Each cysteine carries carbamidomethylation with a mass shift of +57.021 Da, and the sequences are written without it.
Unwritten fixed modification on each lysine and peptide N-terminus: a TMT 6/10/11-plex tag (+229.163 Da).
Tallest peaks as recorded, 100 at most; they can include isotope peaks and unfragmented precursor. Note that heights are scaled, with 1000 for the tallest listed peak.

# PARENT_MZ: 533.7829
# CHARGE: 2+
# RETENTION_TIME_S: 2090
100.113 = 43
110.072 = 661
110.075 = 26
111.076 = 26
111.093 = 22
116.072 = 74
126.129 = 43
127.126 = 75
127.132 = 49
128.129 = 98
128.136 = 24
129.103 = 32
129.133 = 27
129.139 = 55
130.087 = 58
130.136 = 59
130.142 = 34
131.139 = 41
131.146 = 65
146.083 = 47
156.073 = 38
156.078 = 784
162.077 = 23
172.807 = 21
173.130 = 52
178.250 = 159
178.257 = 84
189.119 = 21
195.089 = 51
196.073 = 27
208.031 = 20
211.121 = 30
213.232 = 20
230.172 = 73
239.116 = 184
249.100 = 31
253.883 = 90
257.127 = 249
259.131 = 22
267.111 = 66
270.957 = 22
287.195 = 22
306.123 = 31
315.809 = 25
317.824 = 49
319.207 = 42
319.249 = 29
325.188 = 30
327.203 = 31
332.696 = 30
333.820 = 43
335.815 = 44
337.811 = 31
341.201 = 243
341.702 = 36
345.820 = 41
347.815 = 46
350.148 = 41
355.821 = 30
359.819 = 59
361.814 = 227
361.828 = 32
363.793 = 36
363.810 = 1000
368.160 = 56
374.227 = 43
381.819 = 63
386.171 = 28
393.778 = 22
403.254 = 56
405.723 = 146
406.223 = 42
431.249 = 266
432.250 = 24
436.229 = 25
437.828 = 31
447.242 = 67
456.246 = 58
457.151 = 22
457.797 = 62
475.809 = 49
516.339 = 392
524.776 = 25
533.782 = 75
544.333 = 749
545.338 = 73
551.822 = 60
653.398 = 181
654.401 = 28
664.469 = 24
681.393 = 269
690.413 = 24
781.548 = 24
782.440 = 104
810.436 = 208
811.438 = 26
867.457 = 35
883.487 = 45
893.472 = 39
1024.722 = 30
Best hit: GSGIHETH
Match probability: 99%
Elemental formula: C42[13C]4H72N13[15N]O15; Calculated mass: 1065.5406 Da; Precursor error: +10.0 ppm; Bonds covered: 7 of 7; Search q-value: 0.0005; From protein: Nitrogen regulatory protein P-II (Dhaf_1144, B8G0Y8); Species: Desulfitobacterium hafniense; Observed mass: 1065.551 Da; Termini: one end was not made by the enzyme
Peak assignments: 110.072: imm H; 111.076: imm H iso1; 126.129: reporter; 127.126: reporter; 127.132: reporter; 128.129: reporter; 128.136: reporter; 129.133: reporter; 129.139: reporter; 130.136: reporter; 130.142: reporter; 131.139: reporter; 131.146: reporter; 156.078: y1; 230.172: whole tag; 239.116: y2-H2O; 249.100: int. HE-H2O; 257.127: y2; 267.111: int. HE; 287.195: b1; 341.201: b5^2+; 341.702: b5^2+ iso1; 368.160: y3-H2O; 374.227: b2; 386.171: y3; 403.254: a3; 405.723: b6^2+; 406.223: b6^2+ iso1; 431.249: b3; 432.250: b3 iso1; 447.242: b7-H2O^2+; 456.246: b7^2+; 516.339: a4; 524.776: parent-H2O^2+; 533.782: parent^2+; 544.333: b4; 545.338: b4 iso1; 653.398: a5; 654.401: a5 iso1; 681.393: b5; 782.440: a6; 810.436: b6; 811.438: b6 iso1; 893.472: b7-H2O

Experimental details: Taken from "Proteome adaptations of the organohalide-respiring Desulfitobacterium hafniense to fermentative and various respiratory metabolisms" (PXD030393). This sample is of Desulfitobacterium hafniense DCB-2 origin. Conditions of this sample: strain: DCB-2; material: cells; extract: OFF-Gel peptide fraction; fraction: 08. Proteolytic enzyme: trypsin. Instrument = Orbitrap Fusion Lumos; fragmentation = HCD.